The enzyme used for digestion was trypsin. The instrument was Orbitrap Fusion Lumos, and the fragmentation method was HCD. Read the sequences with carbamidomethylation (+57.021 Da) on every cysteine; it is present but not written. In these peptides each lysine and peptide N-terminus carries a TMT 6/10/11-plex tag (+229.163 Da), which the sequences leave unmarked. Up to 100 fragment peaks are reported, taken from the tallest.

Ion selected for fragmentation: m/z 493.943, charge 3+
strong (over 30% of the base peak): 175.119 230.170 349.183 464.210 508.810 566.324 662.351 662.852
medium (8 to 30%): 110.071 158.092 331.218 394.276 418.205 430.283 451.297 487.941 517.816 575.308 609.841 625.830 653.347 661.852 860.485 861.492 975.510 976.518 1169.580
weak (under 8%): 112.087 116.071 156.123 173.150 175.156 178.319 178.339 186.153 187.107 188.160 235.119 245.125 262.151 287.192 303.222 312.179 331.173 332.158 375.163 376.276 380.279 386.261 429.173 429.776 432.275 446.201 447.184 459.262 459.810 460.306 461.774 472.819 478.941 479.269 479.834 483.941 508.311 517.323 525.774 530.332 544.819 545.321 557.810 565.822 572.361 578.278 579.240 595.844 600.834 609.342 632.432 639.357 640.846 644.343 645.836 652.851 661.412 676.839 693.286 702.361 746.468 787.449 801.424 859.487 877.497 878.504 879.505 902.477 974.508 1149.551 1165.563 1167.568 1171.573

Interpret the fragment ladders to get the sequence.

The neutral mass calculated from the precursor m/z 493.943 and charge 3+ is 1478.807 Da.

The y ladder begins at 19.018 (water plus a proton) and is read from the C-terminus:
y1 175.119: +156.101 = R
y2 262.151: +87.032 = S
y3 349.183: +87.032 = S
y4 464.210: +115.027 = a gap consistent with D
y5 579.240: +115.030 = D
y6 693.286: +114.046 = N
Mass difference, last y ion to MH+: 786.53 = an unread stretch

b series, N-terminal residue first, counted from a proton (1.007):
b1 331.218: +330.211 = T with the terminal +229.16
b2 430.283: +99.065 = V

Given the precursor mass, the b ion at 430.283 and the y ion at 693.286 break bonds that are 357.25 apart: K(+229.16)

The steps fix TVKND[115.027]SSR, where a mass stands for residues that they leave open.

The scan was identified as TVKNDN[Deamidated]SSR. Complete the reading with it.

N[Deamidated] accounts for the 115.027 gap (calc. 115.027).
Calculated mass 1478.809 Da; observed 1478.807 Da.

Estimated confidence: secure, 99%
Interpreted peaks: {"imm(R-NH3)": 112.087, "y1-NH3": 158.092, "y1": 175.119, "tag ion": 230.170, "y2-NH3": 245.125, "y2": 262.151, "a1": 303.222, "y3-H2O": 331.173, "b1": 331.218, "y3-NH3": 332.158, "y3": 349.183, "b3 2+": 394.276, "b2": 430.283, "y4-H2O": 446.201, "y4-NH3": 447.184, "b4 2+": 451.297, "y4": 464.210, "p-H2O 3+": 487.941, "b5 2+": 508.810, "y7 2+": 525.774, "b6-NH3 2+": 557.810, "b6 2+": 566.324, "y8 2+": 575.308, "y5": 579.240, "b7-H2O 2+": 600.834, "b7 2+": 609.841, "y6": 693.286, "internal KNDN[Deamidated]": 702.361}